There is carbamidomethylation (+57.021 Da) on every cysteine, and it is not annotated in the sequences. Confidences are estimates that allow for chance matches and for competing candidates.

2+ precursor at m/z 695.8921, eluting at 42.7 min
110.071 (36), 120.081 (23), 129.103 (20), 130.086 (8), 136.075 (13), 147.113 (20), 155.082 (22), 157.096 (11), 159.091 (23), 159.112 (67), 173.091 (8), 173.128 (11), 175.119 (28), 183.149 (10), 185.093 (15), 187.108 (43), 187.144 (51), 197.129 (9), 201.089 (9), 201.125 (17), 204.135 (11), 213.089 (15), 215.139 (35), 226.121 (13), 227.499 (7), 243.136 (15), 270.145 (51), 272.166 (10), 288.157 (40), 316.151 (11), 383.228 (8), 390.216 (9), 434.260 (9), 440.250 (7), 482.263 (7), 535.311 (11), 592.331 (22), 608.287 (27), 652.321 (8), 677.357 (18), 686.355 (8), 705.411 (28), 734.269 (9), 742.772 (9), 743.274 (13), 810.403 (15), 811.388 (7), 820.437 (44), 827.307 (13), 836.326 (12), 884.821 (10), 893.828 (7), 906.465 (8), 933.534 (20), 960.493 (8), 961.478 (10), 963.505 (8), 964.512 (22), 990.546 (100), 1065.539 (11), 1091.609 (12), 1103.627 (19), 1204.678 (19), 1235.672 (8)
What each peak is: y1 = 147.113, y4 = 434.260, y5 = 535.311, y6 = 592.331, y7 = 705.411, y8 = 820.437, y9 = 933.534, y10 = 990.546, y11 = 1103.627, y12 = 1204.678, b2 = 187.108, b3 = 288.157, y1-H2O = 129.103, y1-NH3 = 130.086, b3-H2O = 270.145, b4-H2O = 383.228, b5-H2O = 440.250, a2 = 159.112, internal VT-CO = 173.128, internal TL-CO = 187.144, internal TL-H2O = 197.129, internal VT = 201.125, internal TL = 215.139
Call: SVTLGIDLGTTSVK
Chance of being right: 99%
Formula: C60H107N15O22
Calculated monoisotopic mass: 1389.7715 Da
Precursor error: -1.3 ppm
Matched intensity: 55%
Bonds covered: 10 of 13
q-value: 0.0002
Precursor neutral mass: 1389.770 Da
Residues whose order the peaks leave open: S1-V2, T11-V13

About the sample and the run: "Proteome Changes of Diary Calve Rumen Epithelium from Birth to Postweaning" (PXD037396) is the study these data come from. This sample is of Bos taurus origin. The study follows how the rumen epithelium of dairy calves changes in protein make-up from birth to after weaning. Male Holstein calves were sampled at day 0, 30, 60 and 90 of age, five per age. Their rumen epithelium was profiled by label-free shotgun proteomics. Rumen epithelium ground in liquid nitrogen, lysed in urea buffer, reduced, alkylated, acetone precipitated, trypsin digested and C18 desalted. Label-free nanoLC-MS/MS on a C18 column with a Q Exactive HF, data-dependent top-40 HCD. Sample details: strain: Holstein; material: rumen epithelium. Proteins were digested with trypsin. Instrument: Q Exactive HF; fragmentation: HCD.